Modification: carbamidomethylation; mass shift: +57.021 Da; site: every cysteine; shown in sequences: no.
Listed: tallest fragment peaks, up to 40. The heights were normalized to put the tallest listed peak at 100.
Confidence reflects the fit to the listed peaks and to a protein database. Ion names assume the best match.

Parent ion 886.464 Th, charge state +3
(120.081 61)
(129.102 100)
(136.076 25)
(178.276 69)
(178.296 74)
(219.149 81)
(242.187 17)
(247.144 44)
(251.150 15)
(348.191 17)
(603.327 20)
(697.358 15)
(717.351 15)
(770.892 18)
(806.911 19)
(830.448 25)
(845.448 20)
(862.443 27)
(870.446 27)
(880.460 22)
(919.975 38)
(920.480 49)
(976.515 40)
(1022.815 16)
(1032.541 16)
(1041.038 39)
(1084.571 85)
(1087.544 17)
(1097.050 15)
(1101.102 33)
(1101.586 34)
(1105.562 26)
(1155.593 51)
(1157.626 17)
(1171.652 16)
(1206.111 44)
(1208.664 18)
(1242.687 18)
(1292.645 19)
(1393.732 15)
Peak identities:
603.327,y6
845.448,y8
1084.571,y11
1155.593,y12
1292.645,y13
1393.732,y14
697.358,y14 2+
770.892,y15 2+
870.446,y17 2+
919.975,y18 2+
976.515,y19 2+
1041.038,y20 2+
1206.111,y23 2+
247.144,b2
348.191,b3
129.102,y1-H2O
1032.541,y20-NH3 2+
862.443,b16-H2O 2+
219.149,a2
880.460,parent-H2O 3+
120.081,Imm-F
920.480,y18 2+ isotope
Sequence: VFTTQELVQAFTHAPAALEADRGGK 99%
PTMs: none | Chemical formula: C118H185N33O37 | Calculated mass: 2656.3609 Da | Matched intensity: 64% | Backbone bonds with an ion: 13 of 24 | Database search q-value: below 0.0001 | Taxon: Mus musculus | Measured neutral mass: 2656.370 Da | Stretches of unproven order: V1-F2, T4-Q5, Q9-A10, P15-A17, L18-E19, A20-K25

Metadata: Sample: Mus musculus. Peptides were generated by digestion with trypsin. Tandem mass spectra were obtained on LTQ Orbitrap Elite by means of HCD fragmentation.